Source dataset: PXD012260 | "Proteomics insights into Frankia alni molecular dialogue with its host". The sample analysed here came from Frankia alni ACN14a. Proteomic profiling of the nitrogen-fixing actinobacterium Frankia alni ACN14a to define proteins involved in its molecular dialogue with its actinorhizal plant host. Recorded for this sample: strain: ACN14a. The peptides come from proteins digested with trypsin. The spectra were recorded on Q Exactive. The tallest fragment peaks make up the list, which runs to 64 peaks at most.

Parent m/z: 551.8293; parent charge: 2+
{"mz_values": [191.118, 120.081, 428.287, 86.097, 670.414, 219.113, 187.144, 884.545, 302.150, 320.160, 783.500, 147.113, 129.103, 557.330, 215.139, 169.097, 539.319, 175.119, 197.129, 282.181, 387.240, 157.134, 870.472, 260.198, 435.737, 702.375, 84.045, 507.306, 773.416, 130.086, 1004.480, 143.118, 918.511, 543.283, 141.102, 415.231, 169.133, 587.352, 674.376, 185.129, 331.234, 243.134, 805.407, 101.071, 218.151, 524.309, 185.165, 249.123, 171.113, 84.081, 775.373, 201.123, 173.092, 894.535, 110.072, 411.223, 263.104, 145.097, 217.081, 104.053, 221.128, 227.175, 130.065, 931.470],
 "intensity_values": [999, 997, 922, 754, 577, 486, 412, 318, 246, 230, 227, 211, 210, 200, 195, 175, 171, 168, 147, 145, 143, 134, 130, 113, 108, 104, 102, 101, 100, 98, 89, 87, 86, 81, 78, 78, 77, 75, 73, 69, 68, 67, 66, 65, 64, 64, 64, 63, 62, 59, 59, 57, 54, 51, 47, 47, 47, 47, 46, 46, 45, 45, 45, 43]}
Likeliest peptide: AFTLLEPALK
Reliability: confident
Mods: none | Theoretical neutral mass: 1101.6434 Da | Mass error: +0.6 ppm | Matched intensity: 80% | Bonds covered: 8 of 9 | Protein match: Lipoprotein (FRAAL1402, Q0RQW2) | Measured neutral mass: 1101.644 Da | Order not fixed by the main ion series: A1-F2
Peak assignments:
ion	m/z
y1	147.113
y2	260.198
y3	331.234
y4	428.287
y5	557.330
y6	670.414
y7	783.500
y8	884.545
b2	219.113
b3	320.160
y1-H2O	129.103
y1-NH3	130.086
y5-H2O	539.319
y9-H2O++	507.306
b3-H2O	302.150
b4-H2O	415.231
a2	191.118
internal PA-CO	141.102
internal AL-CO	157.134
internal PA	169.097
internal AL	185.129
internal TL-CO	187.144
internal TL-H2O	197.129
internal TL	215.139
internal FT-CO	221.128
internal LL	227.175
internal LE	243.134
internal FT	249.123
internal PAL	282.181
internal LEPA	411.223
Imm-E-H2O	84.045
Imm-K-NH3	84.081
Imm-L/I	86.097
Imm-F	120.081